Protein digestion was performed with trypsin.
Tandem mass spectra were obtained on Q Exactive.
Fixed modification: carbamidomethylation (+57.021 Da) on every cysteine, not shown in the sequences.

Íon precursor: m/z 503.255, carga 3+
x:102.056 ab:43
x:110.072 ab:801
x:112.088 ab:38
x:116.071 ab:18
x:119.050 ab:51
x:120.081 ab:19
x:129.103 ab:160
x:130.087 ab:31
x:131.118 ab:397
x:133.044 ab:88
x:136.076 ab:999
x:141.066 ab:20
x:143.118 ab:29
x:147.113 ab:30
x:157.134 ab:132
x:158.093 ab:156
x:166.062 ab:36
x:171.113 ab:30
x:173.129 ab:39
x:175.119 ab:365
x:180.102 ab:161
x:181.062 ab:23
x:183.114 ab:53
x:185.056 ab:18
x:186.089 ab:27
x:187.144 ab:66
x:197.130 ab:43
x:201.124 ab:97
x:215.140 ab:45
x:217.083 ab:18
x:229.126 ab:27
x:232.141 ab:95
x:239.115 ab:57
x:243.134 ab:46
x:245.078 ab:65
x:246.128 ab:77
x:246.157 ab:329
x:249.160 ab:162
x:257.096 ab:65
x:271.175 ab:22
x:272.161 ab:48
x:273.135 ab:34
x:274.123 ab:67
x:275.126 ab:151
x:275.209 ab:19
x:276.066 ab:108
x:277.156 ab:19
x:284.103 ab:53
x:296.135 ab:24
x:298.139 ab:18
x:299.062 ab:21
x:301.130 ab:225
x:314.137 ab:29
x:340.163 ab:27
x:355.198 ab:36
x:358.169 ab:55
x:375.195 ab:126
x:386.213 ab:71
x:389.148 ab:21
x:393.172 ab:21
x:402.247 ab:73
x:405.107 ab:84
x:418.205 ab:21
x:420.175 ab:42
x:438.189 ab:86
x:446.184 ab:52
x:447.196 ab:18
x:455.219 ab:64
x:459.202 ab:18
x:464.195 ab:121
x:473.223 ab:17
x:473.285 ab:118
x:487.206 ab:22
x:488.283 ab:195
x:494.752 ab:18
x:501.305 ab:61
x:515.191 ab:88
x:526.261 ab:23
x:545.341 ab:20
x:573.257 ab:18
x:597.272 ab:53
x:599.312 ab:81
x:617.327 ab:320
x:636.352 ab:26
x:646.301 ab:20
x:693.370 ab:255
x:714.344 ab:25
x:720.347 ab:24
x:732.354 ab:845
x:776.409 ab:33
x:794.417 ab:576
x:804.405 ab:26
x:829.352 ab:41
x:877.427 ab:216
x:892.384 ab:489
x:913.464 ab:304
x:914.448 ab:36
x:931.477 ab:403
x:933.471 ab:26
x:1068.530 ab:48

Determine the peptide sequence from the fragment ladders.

The precursor sits at m/z 503.255 with charge 3+, so the neutral mass is 1506.743 Da.

y ladder as read from the C-terminus, with water plus a proton (19.018) as the base:
y1 175.119: +156.101 = R
y? 402.247: +227.128 = tentatively A + R, or L/I + N, or Q + V, order unknown
y? 473.285: +71.038 = A
y? 636.352: +163.067 = Y
y? 693.370: +57.018 = G
y? 794.417: +101.047 = T
y? 931.477: +137.060 = H
y? 1068.530: +137.053 = H
Spacing between the final y ion and MH+: 439.22 = unidentified residues

In the b series, reading runs from the N-terminus and begins at a proton (1.007):
b2 277.156: +276.149 = tentatively L/I + Y, order unknown
b? 714.344: +437.188 = unidentified residues

Across the two ladders, b 277.156 to the complement of y 1068.530: 163.07 = Y

Together the steps give <276.149>YHHTGYA<227.128>R, with each open stretch written as its mass.

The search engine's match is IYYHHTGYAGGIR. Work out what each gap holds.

276.149: IY, 276.147 by calculation
227.128: GGI, 227.127 by calculation
Whole peptide: calculated 1506.737 Da, measured 1506.743.

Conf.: 0.99
Assignments: 136.076: imm. Y, 110.072: imm. H, 794.417: y(8), 931.477: y(9), 175.119: y(1), 913.464: y(9)-H2O, 693.370: y(7), 301.130: internal YH, 249.160: a(2), 158.093: y(1)-NH3, 275.126: internal HH, 464.195: internal YYH, 473.285: y(5), 438.189: internal YHH, 402.247: y(4), 239.115: internal HT, 1068.530: y(10), 112.088: imm. R-NH3, 914.448: y(9)-NH3, 273.135: internal YH-CO, 776.409: y(8)-H2O, 171.113: internal GI, 143.118: internal GI-CO, 186.089: internal AGG, 636.352: y(6), 714.344: b(5), 296.135: internal HTG, 526.261: y(10)-NH3++, 271.175: y(2)-NH3, 277.156: b(2), 573.257: b(10)-H2O++, 459.202: internal HTGY